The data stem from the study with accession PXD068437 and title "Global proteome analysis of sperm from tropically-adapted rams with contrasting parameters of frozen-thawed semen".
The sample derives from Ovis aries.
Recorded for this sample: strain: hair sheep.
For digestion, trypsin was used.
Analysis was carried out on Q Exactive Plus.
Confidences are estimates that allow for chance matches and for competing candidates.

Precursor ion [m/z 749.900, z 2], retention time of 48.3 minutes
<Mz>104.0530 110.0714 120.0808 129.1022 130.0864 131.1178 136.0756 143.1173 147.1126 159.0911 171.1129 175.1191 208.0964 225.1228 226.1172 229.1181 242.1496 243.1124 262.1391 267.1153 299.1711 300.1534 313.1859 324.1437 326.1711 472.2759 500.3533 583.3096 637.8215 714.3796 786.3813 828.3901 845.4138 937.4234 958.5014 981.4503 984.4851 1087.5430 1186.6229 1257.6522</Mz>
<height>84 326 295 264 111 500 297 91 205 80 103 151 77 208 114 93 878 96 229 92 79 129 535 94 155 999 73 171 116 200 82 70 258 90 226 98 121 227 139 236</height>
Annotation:
147.1126  y1 +K
262.1391  y2 +D
472.2759  y4 +PL
714.3796  y6 +NQ
845.4138  y7 +M
958.5014  y8 +L
1087.5430  y9 +E
1186.6229  y10 +V
1257.6522  y11 +A
242.1496  b2 +LQ
313.1859  b3 +A
129.1022  y1-H2O
130.0864  y1-NH3
583.3096  y5-NH3
828.3901  y7-NH3
225.1228  b2-NH3
143.1173  int(AV-CO)
171.1129  int(AV)
226.1172  int(QP)
229.1181  int(VE)
299.1711  int(QAV)
300.1534  int(AVE)
326.1711  int(PLD)
104.0530  immonium M
Best match: LQAVELMNQPLDK
ID confidence: 99%
Chemical formula: C65H111N17O21S
Theoretical neutral mass: 1497.7861 Da
Explained intensity: 69%
Bonds covered: 9 of 12
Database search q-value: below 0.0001
Measured neutral mass: 1497.785 Da
Residues the ladder does not order: L1-Q2, N8-Q9, P10-L11